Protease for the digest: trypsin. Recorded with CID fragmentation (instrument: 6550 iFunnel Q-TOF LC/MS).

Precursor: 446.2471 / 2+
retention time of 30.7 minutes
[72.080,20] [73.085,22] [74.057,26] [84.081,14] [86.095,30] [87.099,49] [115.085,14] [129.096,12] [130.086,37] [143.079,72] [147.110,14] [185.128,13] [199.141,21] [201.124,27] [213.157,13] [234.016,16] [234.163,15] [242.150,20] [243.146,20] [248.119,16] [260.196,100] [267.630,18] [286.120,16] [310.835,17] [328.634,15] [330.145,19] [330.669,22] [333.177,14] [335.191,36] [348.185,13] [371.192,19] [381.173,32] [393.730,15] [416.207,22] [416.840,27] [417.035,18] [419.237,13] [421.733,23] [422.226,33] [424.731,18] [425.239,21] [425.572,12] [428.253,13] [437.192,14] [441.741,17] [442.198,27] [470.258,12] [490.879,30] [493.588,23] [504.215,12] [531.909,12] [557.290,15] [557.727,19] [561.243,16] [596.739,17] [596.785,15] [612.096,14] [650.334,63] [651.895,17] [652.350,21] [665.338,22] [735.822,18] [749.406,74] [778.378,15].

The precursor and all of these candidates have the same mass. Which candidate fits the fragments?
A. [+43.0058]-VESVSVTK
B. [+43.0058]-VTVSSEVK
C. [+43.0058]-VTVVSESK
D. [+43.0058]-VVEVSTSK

D ([+43.0058]-VVEVSTSK).

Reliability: strong
Marked peaks: 72.080 = Imm-V | 84.081 = Imm-K-NH3 | 115.085 = a1 | 130.086 = y1-NH3 | 143.079 = b1 | 242.150 = b2 | 335.191 = y3 | 371.192 = b3 | 422.226 = y4 | 470.258 = b4 | 557.290 = b5 | 650.334 = y6 | 749.406 = y7